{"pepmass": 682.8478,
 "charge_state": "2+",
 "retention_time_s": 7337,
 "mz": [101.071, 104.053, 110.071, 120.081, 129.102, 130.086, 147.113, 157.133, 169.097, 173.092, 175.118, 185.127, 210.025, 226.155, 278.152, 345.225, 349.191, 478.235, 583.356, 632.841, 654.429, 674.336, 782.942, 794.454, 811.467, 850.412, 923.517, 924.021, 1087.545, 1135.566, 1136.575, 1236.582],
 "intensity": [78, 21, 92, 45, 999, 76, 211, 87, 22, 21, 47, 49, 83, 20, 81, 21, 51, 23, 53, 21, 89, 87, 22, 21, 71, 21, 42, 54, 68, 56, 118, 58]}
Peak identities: y1 (147.11); y2 (278.15); y3 (349.19); y4 (478.24); y7 (850.41); y11 (1236.58); b10 (1087.55); y1-18 (129.10); y1-17 (130.09); b2-17 (169.10); precursor-17^2 (674.34); M immonium (104.05)
Interpretation: KGDTLC(cam)IVEAMK
Assignment confidence: very high
Other contenders: none
Theoretical neutral mass: 1363.6840 Da
Precursor error: -2.1 ppm
Bonds covered: 6 of 11
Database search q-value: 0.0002
Measured neutral mass: 1363.681 Da

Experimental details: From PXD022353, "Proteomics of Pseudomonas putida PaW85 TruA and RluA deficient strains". Taxonomy: Pseudomonas putida KT2440. Recorded for this sample: strain: PaW85 (KT2440 isogenic); material: whole cells; genotype: rluA deletion; medium: M9 glucose + casamino acids; time: mid-log phase. Peptides were generated by digestion with trypsin. Spectrometer: LTQ Orbitrap XL.